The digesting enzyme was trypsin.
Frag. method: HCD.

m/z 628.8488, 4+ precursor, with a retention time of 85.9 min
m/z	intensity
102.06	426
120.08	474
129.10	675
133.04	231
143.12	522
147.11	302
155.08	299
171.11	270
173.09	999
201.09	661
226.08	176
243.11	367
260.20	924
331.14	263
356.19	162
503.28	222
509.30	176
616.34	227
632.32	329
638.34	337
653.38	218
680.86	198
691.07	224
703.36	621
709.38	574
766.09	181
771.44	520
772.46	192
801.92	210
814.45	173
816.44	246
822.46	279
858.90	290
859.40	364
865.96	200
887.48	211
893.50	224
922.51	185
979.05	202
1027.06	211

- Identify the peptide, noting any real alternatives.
  - AENQILLKEIESLEEERLDLK, very high

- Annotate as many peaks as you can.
  102.06 imm(E), 129.10 y1-H2O, 147.11 y1, 173.09 a2, 201.09 b2, 260.20 y2, 356.19 int NQI, 616.34 y10^2, 680.86 y11^2, 771.44 y19^3, 801.92 y13^2, 814.45 y20^3, 865.96 y14^2, 922.51 y15^2, 979.05 y16^2